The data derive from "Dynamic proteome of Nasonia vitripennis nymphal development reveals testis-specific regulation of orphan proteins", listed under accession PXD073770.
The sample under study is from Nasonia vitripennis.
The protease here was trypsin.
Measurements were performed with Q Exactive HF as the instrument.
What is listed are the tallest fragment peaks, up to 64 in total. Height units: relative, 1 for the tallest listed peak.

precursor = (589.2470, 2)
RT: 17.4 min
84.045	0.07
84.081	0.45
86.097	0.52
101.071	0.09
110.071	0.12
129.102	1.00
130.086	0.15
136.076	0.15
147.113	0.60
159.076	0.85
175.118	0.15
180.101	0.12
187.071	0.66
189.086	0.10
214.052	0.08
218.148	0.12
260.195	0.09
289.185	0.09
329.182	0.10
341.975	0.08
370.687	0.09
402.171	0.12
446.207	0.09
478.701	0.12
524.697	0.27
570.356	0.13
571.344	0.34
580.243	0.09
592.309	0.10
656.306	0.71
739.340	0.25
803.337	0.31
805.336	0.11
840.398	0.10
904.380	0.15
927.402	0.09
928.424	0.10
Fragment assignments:
- y1, 147.113
- y2, 218.148
- y3, 289.185
- y6, 656.306
- y7, 803.337
- y7++, 402.171
- y8, 904.380
- b2, 187.071
- y1-H2O, 129.102
- y1-NH3, 130.086
- y6-CH4SO, 592.309
- y7-CH4SO, 739.340
- a2, 159.076
- p-H2O++, 580.243
- int ST, 189.086
- Imm-K-NH3, 84.081
- Imm-Y, 136.076
Candidate peptides:
1) DASTM[+15.9949]GYM[+15.9949]AAK [99%]
Formula: C47H76N12O19S2; Theoretical neutral mass: 1176.4791 Da; Protein match: Heat shock protein 83 (A0A7M7GKI1); Location: 613-623; Organism: Nasonia vitripennis; Order taken from the database: D1-A2, G6-M8